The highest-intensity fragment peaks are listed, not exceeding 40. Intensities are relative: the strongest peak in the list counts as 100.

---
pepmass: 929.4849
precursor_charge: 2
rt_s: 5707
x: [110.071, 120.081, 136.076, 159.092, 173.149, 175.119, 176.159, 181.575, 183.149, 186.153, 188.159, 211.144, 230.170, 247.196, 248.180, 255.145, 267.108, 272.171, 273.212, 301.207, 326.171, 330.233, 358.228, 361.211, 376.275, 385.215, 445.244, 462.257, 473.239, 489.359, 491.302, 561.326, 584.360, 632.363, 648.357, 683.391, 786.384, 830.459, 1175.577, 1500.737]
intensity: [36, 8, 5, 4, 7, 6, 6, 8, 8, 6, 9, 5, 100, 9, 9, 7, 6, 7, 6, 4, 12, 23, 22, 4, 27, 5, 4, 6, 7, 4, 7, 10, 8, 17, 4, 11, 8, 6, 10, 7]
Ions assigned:
ion	m/z
y1 +R	175.12
y2 +P	272.17
y7	786.38
y10 +FIE	1175.58
y13 +PLD	1500.74
b1 +(+229.16)-Q	358.23
b4 +PLD	683.39
b5 +F	830.46
y2-NH3	255.15
a1	330.23
internal-PLD	326.17
internal-PLDF	473.24
immonium F	120.08
tag ion	230.17
First choice: (+229.16)-QPLDFIEGNQNTPR
Reliability: 90%
Mods: a TMT 6/10/11-plex tag on the N-terminus; Error: -1.7 ppm; Intensity explained: 51%; Bonds covered: 6 of 13; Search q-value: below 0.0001; Observed mass: 1856.955 Da; Residues the ladder does not order: P2-D4, I6-E7, G8-T12

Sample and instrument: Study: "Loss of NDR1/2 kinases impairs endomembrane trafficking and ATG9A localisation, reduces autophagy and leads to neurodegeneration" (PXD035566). Species: Mus musculus. Cleavage enzyme: trypsin. The fragmentation method was HCD, and the measurements were made on Orbitrap Eclipse.